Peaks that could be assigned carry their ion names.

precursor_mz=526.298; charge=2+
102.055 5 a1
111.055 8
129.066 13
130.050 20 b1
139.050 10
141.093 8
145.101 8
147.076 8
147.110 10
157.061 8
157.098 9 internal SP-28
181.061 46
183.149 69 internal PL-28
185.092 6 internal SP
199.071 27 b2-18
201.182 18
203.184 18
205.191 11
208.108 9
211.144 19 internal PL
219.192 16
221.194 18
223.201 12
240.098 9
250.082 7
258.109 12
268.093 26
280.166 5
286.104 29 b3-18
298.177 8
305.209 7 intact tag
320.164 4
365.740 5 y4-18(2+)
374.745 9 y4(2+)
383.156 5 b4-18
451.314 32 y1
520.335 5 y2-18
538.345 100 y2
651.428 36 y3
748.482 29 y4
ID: [+42.0106]-SSSPLSK[+304.2054]
Conf.: 50%
Other candidates: [+42.0106]-SSSPISK[+304.2054], 50%
Mass alone cannot separate the I and L versions.

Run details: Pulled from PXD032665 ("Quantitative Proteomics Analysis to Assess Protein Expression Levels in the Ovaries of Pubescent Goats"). The specimen is from Capra hircus. Experimental condition: strain: Anhui white goat; material: ovary; itraq mix: prepubertal and pubertal ovaries. Digested with trypsin. Mass spectrometer used: Q Exactive HF.